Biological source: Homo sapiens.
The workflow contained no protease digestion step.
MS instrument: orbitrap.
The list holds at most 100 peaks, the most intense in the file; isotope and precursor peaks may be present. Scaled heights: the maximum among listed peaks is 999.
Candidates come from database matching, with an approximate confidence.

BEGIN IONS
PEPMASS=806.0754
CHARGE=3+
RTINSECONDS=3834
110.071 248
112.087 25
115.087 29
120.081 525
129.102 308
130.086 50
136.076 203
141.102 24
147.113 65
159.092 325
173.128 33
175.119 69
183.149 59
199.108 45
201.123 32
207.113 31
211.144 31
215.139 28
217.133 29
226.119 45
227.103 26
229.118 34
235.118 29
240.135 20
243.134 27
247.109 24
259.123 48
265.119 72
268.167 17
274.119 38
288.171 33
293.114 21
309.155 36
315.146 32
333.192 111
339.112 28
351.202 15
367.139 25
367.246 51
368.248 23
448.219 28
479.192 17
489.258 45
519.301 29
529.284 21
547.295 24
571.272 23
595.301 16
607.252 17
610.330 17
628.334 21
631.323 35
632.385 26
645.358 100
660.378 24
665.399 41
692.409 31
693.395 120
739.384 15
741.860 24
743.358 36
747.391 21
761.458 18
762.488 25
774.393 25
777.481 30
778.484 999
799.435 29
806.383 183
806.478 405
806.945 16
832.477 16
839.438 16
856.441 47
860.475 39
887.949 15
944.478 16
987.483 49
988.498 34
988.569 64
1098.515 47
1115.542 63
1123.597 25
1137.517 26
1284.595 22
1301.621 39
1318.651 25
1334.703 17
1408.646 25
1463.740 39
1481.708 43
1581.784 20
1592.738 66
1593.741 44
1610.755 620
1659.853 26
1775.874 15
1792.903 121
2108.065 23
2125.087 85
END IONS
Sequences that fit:
  GSFPENLRHLKNTMETIDWK (prob. 0.90)
Intensity explained: 27%; From protein: HLA class II histocompatibility antigen gamma chain (CD74, P04233); Measured neutral mass: 2415.204 Da; Residues whose order the peaks leave open: G1-F3, P4-K11, N12-I17
Peak identities:
- y1, 147.11
- y2, 333.19
- y3, 448.22
- y9, 1137.52
- y17, 2125.09
- y1-H2O, 129.10
- y1-NH3, 130.09
- y17-NH3, 2108.07
- b3-H2O, 274.12
- b13-NH3^2+, 739.38
- internal PENLR, 610.33
- internal PENLRH, 747.39
- immonium H, 110.07
- immonium R-NH3, 112.09
- immonium F, 120.08
- immonium W, 159.09